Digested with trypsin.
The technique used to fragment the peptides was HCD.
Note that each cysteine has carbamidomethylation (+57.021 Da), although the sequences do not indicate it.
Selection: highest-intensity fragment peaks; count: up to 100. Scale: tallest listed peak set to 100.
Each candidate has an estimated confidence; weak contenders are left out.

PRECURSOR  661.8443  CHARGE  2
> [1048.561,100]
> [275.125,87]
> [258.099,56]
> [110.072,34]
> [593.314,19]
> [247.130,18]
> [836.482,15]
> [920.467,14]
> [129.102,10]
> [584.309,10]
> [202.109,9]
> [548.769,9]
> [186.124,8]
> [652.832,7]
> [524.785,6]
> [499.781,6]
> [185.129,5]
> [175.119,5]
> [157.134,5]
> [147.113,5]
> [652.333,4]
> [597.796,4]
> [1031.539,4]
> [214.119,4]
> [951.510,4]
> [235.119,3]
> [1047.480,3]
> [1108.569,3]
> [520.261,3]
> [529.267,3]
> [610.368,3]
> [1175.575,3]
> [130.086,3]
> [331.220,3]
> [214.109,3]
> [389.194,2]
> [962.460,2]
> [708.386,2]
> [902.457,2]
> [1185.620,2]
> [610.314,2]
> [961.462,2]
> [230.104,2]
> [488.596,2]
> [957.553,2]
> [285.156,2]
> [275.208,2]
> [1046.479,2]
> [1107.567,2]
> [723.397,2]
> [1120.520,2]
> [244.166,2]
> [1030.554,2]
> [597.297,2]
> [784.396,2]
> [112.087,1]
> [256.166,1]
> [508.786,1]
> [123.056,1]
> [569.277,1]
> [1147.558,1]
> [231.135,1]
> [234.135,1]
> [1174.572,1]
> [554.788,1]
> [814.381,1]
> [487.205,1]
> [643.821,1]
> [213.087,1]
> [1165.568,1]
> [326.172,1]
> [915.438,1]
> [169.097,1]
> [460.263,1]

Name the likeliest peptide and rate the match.
HHPDLIFCRK - 99%

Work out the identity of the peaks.
110.072 imm H
112.087 imm R-17
129.102 y(1)-18
130.086 y(1)-17
147.113 y(1)
213.087 int. PD
235.119 int. HP
247.130 a(2)
275.125 b(2)
326.172 int. PDL
487.205 b(4)
524.785 y(8)(2+)
584.309 y(9)-18(2+)
593.314 y(9)(2+)
610.314 y(4)
652.832 precursor-18(2+)
723.397 y(5)
836.482 y(6)
951.510 y(7)
1030.554 y(8)-18
1031.539 y(8)-17
1048.561 y(8)
1185.620 y(9)

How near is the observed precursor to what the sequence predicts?
Compared with the calculated m/z (661.8430), the error amounts to +2.0 ppm.